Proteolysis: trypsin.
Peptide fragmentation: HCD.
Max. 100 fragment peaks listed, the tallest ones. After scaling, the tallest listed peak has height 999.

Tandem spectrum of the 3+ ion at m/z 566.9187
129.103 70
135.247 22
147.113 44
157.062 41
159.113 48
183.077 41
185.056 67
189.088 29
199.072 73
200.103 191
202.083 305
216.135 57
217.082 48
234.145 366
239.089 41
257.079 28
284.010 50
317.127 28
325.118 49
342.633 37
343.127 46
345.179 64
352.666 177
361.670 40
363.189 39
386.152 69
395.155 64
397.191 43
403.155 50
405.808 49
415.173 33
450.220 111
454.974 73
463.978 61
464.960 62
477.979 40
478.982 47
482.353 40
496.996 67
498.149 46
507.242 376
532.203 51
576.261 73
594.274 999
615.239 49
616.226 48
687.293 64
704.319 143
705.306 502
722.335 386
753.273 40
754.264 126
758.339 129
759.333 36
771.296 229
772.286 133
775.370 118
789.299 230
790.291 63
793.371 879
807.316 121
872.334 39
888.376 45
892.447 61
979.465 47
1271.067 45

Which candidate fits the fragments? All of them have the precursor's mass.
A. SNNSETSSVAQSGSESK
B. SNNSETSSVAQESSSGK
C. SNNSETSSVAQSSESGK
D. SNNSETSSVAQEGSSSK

It is A, SNNSETSSVAQSGSESK. A count of matched b and y ions gives 16 for A, 12 for B, 13 for C and 13 for D.

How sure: almost certain
Explained peaks: 147.113 -> y(1) | 234.145 -> y(2) | 363.189 -> y(3) | 450.220 -> y(4) | 507.242 -> y(5) | 594.274 -> y(6) | 722.335 -> y(7) | 361.670 -> y(7)^2 | 793.371 -> y(8) | 397.191 -> y(8)^2 | 892.447 -> y(9) | 979.465 -> y(10) | 202.083 -> b(2) | 403.155 -> b(4) | 532.203 -> b(5) | 807.316 -> b(8) | 129.103 -> y(1)-H2O | 216.135 -> y(2)-H2O | 345.179 -> y(3)-H2O | 576.261 -> y(6)-H2O | 704.319 -> y(7)-H2O | 705.306 -> y(7)-NH3 | 352.666 -> y(7)-H2O^2 | 185.056 -> b(2)-NH3 | 615.239 -> b(6)-H2O | 616.226 -> b(6)-NH3 | 789.299 -> b(8)-H2O | 790.291 -> b(8)-NH3 | 888.376 -> b(9)-H2O | 189.088 -> int. TS | 199.072 -> int. SE-H2O | 200.103 -> int. AQ | 217.082 -> int. SE